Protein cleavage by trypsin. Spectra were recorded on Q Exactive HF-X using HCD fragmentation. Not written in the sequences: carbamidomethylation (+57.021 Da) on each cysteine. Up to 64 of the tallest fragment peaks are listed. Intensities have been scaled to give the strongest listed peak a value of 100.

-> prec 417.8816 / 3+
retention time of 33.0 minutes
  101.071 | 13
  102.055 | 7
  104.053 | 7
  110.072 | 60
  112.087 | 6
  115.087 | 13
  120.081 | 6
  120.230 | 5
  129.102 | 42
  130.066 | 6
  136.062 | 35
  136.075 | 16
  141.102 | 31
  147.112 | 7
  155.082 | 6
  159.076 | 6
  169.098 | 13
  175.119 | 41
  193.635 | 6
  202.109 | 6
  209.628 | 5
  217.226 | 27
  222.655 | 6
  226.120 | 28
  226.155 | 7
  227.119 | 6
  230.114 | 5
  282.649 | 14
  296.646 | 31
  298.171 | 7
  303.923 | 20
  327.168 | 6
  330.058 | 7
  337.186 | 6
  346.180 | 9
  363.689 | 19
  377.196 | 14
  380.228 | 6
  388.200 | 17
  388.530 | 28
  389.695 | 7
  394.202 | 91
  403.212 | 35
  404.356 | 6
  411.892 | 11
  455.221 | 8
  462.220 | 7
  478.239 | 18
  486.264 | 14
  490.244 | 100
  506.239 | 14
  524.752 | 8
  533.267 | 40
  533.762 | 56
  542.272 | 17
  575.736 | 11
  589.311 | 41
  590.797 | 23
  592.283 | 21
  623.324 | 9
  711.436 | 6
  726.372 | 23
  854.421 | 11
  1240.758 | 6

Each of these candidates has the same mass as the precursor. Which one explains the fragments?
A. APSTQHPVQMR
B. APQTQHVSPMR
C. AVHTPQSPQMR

APQTQHVSPMR, choice B.

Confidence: high
Labelled peaks: 175.12 is y1 | 403.21 is y3 | 202.11 is y3^2 | 490.24 is y4 | 589.31 is y5 | 726.37 is y6 | 363.69 is y6^2 | 854.42 is y7 | 478.24 is y8^2 | 542.27 is y9^2 | 590.80 is y10^2 | 394.20 is y10^3 | 169.10 is b2 | 533.27 is y9-H2O^2 | 533.76 is y9-NH3^2 | 141.10 is a2 | 226.12 is PQ internal | 230.11 is QT internal | 327.17 is PQT internal | 455.22 is PQTQ internal | 592.28 is PQTQH internal | 101.07 is imm. Q | 104.05 is imm. M | 110.07 is imm. H | 112.09 is imm. R-NH3